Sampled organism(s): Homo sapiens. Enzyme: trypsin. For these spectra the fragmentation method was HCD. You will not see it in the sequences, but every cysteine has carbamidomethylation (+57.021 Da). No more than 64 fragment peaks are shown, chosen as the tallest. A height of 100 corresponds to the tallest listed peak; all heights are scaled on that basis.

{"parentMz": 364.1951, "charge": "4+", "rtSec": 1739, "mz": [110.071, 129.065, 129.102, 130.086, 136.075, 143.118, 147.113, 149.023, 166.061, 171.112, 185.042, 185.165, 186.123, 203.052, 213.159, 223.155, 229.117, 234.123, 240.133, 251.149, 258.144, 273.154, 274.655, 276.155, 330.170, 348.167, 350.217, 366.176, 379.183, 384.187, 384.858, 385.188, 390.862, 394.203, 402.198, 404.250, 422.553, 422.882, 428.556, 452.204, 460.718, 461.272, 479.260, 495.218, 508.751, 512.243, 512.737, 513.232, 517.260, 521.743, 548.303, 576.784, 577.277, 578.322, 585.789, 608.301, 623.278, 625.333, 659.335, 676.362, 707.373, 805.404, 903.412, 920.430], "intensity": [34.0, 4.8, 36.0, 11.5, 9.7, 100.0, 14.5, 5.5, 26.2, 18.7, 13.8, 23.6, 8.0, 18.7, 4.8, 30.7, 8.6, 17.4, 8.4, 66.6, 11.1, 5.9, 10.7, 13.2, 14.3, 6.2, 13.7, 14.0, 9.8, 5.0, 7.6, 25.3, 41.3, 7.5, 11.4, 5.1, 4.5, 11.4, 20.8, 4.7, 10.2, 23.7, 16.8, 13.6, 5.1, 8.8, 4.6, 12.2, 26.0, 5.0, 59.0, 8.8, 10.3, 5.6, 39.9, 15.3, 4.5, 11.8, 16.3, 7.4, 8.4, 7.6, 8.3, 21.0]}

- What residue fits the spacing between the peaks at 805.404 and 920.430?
  The gap equals 115.026 and corresponds to aspartate (D), which has a residue mass of 115.027.

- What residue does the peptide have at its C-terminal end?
  It is lysine (K).

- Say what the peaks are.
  [(147.113, "y1+"), (276.155, "y2+"), (404.250, "y3+"), (461.272, "y4+"), (548.303, "y5+"), (274.655, "y5++"), (676.362, "y6+"), (805.404, "y7+"), (920.430, "y8+"), (460.718, "y8++"), (517.260, "y9++"), (585.789, "y10++"), (390.862, "y10+++"), (428.556, "y11+++"), (171.112, "b2+"), (129.102, "y1-H2O+"), (130.086, "y1-NH3+"), (258.144, "y2-H2O+"), (659.335, "y6-NH3+"), (330.170, "y6-NH3++"), (394.203, "y7-H2O++"), (903.412, "y8-NH3+"), (452.204, "y8-NH3++"), (508.751, "y9-NH3++"), (576.784, "y10-H2O++"), (577.277, "y10-NH3++"), (143.118, "a2+"), (185.165, "VI-CO internal"), (186.123, "GK internal"), (213.159, "VI internal"), (223.155, "IH-CO internal"), (229.117, "ID internal"), (251.149, "IH internal"), (273.154, "SGK internal"), (350.217, "VIH internal"), (366.176, "HID internal"), (402.198, "SGKE internal"), (479.260, "IHID internal"), (495.218, "HIDE internal"), (110.071, "imm. H")]

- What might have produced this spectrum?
  AVIHIDEQSGKEK
Conf.: firm, 99%
Next best: n/a

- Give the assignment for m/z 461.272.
  The peak at m/z 461.272 comes from y4+, that is, the last 4 residues (GKEK), charge 1+.

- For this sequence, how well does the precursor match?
  Calculation gives m/z 364.1966, hence an error of -4.1 ppm.

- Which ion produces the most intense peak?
  m/z 143.118 is labelled a2+, which refers to the first 2 residues (AV), charge 1+, minus CO.

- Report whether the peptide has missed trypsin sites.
  1: after K11.